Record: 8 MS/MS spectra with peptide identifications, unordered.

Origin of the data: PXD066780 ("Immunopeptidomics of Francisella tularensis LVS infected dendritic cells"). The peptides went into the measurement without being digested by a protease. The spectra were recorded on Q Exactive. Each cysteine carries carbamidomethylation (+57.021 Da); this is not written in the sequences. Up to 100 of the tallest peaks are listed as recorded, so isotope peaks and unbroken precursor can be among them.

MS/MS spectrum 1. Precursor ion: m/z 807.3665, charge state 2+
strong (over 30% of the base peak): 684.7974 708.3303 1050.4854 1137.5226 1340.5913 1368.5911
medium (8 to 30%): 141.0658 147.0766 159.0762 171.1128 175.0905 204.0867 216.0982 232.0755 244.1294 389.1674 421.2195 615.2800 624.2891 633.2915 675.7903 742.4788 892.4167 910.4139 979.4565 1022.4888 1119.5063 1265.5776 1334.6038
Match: GTETYRPSSASQCVA
ID confidence: confident
Chemical formula: C65H104N20O26S | Mass error: +2.1 ppm | Explained intensity: 57% | Protein's organism: Mus musculus
Identified fragments:
141.07  b2-H2O
159.08  b2
171.11  y2-H2O
216.10  internal SQ
389.17  b4
421.22  internal TYR
624.29  b12-H2O 2+
633.29  b12 2+
708.33  b6
892.42  b8
979.46  b9
1022.49  a10
1050.49  b10
1119.51  b11-H2O
1137.52  b11
1265.58  b12

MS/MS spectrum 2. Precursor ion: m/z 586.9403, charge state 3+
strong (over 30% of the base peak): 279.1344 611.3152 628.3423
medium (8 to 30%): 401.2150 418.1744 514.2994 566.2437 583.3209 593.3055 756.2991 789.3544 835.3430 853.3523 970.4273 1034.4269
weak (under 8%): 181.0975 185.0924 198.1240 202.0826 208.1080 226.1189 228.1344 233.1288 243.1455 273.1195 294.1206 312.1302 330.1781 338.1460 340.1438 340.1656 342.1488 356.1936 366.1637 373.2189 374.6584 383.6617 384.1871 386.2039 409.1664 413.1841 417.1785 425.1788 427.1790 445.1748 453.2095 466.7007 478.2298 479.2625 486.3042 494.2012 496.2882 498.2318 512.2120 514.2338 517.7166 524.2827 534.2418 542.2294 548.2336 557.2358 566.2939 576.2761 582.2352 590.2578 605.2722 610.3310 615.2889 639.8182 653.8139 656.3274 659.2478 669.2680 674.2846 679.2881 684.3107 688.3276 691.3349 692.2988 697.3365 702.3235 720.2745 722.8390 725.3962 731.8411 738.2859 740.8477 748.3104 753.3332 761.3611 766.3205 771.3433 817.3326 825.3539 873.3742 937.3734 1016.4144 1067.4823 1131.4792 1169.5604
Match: (ac)-EPPSEPEPEPQPLAEA
ID confidence: fairly confident
Chemical formula: C77H115N17O30 | Mass error: -0.3 ppm | Explained intensity: 7% | Protein's organism: Mus musculus
Identified fragments:
366.16  b3
582.24  b5
610.33  y6-H2O
679.29  b6
725.40  y7
1016.41  b9-H2O
1034.43  b9
1131.48  b10

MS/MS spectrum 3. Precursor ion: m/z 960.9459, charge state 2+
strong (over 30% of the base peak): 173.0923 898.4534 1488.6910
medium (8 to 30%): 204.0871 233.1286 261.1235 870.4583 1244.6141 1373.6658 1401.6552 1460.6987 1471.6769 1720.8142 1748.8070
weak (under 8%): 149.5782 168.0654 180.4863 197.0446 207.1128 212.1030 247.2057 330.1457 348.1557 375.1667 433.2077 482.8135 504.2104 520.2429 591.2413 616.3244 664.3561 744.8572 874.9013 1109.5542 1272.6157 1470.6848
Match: SFGPARGPQPNYESPYPG
ID confidence: fairly confident
Chemical formula: C87H121N23O27 | Mass error: -1.5 ppm | Explained intensity: 93% | Protein's organism: Mus musculus
Identified fragments:
173.09  y2
207.11  a2
212.10  internal PN
233.13  internal PY-CO
261.12  internal PY
330.15  internal SPY-H2O
348.16  internal SPY
375.17  internal PNY
433.21  y4
504.21  internal PNYE
520.24  y5
591.24  internal PNYES
616.32  b6
744.86  b14 2+
870.46  a9
874.90  b16 2+
898.45  b9
1109.55  b11
1244.61  a12
1272.62  b12
1373.67  a13
1401.66  b13
1460.70  a14
1470.68  b14-H2O
1471.68  b14-NH3
1488.69  b14
1720.81  a16
1748.81  b16

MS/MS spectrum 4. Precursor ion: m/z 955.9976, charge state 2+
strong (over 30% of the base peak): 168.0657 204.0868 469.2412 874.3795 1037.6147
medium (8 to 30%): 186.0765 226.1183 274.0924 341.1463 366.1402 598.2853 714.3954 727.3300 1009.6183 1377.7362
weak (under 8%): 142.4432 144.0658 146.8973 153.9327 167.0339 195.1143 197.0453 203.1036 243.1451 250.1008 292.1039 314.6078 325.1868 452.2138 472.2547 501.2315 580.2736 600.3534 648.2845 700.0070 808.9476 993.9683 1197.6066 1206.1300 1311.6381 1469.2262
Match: KGPAFVNPLIPENKEEE
ID confidence: fairly confident
Chemical formula: C86H135N21O28 | Mass error: +1.1 ppm | Explained intensity: 61% | Protein's organism: Mus musculus
Identified fragments:
226.12  internal GPA
243.15  internal NK
325.19  internal NPL
341.15  internal PEN
469.24  internal PENK
501.23  internal ENKE
598.29  internal PENKE
600.35  b6
648.28  y5
714.40  b7
727.33  internal PENKEE
808.95  b15-H2O 2+
874.38  y7
1009.62  a10
1037.61  b10
1197.61  y10
1311.64  y11
1377.74  b13

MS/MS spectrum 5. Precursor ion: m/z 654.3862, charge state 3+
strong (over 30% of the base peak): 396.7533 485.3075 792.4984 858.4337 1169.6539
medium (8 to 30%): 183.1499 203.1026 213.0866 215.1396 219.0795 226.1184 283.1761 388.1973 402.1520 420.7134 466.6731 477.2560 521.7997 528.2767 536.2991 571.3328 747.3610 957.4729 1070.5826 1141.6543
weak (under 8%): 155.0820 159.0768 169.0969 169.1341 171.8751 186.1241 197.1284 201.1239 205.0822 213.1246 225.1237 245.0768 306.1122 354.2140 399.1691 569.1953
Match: ELERDSKIVVPPLPGKAL
ID confidence: fairly confident
Chemical formula: C89H153N23O26 | Mass error: +0.5 ppm | Explained intensity: 65% | Protein's organism: Mus musculus
Identified fragments:
155.08  internal PG
169.13  internal VP-CO
186.12  internal GK
197.13  internal VP
215.14  a2
225.12  b2-H2O
283.18  internal PGK
354.21  internal PGKA
396.75  y8 2+
420.71  b7-H2O 2+
477.26  b8-H2O 2+
485.31  y5
528.28  b4
792.50  y8
858.43  b7
1070.58  b9
1141.65  a10
1169.65  b10

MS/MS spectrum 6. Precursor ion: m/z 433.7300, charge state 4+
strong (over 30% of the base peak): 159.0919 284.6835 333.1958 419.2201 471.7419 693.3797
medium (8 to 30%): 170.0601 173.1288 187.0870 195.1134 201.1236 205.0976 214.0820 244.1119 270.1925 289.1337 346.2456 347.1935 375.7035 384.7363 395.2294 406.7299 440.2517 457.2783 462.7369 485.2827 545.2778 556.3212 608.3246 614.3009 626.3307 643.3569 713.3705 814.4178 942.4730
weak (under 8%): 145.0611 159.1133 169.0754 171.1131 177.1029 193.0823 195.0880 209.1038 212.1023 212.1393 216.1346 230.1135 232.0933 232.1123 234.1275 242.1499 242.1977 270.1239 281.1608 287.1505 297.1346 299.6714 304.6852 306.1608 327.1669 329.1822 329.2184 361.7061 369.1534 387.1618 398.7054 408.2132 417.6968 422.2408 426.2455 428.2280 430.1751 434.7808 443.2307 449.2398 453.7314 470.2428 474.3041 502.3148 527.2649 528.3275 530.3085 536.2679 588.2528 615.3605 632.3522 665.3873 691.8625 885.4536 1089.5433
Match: KSLQWFGATVRAHGSS
ID confidence: confident
Chemical formula: C77H118N24O22 | Mass error: +3.3 ppm | Explained intensity: 41% | Protein's organism: Mus musculus
Identified fragments:
159.09  imm(W)
193.08  y2
212.10  internal GAT-H2O
216.13  b2
230.11  internal GAT
232.09  y3-H2O
329.18  internal SLQ
329.22  b3
369.15  y4-H2O
387.16  y4
398.71  y8-H2O 2+
428.23  internal LQW
440.25  b4-NH3
443.23  y9 2+
457.28  b4
462.74  y10-H2O 2+
471.74  y10 2+
536.27  y11-H2O 2+
545.28  y11 2+
614.30  y6
615.36  a5
626.33  b5-NH3
643.36  b5
713.37  y7
814.42  y8
885.45  y9
942.47  y10
1089.54  y11

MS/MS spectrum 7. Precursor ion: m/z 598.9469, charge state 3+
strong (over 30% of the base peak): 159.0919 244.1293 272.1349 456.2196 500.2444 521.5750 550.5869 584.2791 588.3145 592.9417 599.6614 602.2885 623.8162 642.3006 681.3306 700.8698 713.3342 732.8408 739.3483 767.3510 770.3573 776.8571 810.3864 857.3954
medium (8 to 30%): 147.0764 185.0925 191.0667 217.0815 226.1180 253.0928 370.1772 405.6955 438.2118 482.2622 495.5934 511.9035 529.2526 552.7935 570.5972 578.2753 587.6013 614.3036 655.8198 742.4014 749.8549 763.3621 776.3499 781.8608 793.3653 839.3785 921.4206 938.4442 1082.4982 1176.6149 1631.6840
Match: RDPSWAGSQAHRDSPQ
ID confidence: confident
Chemical formula: C74H111N27O26 | Mass error: -0.3 ppm | Explained intensity: 65% | Protein's organism: Mus musculus
Identified fragments:
147.08  y1
159.09  imm(W)
185.09  internal PS
226.12  y2-H2O
244.13  y2
272.13  b2
370.18  y6 2+
405.70  y7 2+
438.21  b4-H2O
456.22  b4
584.28  y5-H2O
592.94  precursor-H2O 3+
602.29  y5
614.30  a5
642.30  b5
713.33  b6
732.84  b13 2+
739.35  y6
767.35  b14-H2O 2+
770.36  b7
776.35  b14 2+
793.37  y7-NH3
810.39  y7
839.38  b8-H2O
857.40  b8
921.42  y8-NH3
938.44  y8
1082.50  y10

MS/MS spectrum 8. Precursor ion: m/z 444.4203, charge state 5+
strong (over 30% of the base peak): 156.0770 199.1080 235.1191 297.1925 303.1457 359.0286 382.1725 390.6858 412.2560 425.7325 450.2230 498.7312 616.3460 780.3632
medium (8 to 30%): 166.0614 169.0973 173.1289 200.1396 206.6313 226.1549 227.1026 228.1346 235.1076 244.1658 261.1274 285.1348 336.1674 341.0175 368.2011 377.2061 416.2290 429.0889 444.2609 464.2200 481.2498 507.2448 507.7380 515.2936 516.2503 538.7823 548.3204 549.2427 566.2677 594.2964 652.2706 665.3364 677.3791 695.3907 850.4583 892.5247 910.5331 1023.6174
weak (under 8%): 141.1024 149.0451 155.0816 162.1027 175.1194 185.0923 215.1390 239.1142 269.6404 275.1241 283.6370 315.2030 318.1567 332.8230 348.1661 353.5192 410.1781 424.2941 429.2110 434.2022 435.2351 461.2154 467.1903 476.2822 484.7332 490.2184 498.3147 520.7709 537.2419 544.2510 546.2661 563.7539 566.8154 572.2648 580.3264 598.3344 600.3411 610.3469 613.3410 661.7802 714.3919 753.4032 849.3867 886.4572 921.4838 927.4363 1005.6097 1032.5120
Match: KGQDHVDFSQPEPHTVLFH
ID confidence: confident
Chemical formula: C100H144N28O30 | Mass error: +2.2 ppm | Explained intensity: 60% | Protein's organism: Mus musculus
Identified fragments:
156.08  y1
169.10  b2-NH3
199.11  internal PE-CO
227.10  internal PE
235.11  internal FS
235.12  internal PH
239.11  internal HT
275.12  b5-NH3 2+
283.64  b5 2+
285.13  y2-H2O
303.15  y2
318.16  internal PHT-H2O
336.17  internal PHT
368.20  y6-H2O 2+
377.21  y6 2+
382.17  b7-NH3 2+
390.69  b7 2+
416.23  y3
425.73  y7 2+
429.21  b4
435.24  internal PHTV
461.22  internal PEPH
464.22  b8 2+
467.19  internal DHVD
481.25  y8-H2O 2+
498.73  b9-H2O 2+
507.74  b9 2+
515.29  y4
538.78  y9 2+
548.32  internal PHTVL
549.24  b5-NH3
566.27  b5
594.30  y10-NH3 2+
598.33  y5-H2O
616.35  y5
665.34  b6
695.39  internal PHTVLF
753.40  y6
780.36  b7
850.46  y7
927.44  b8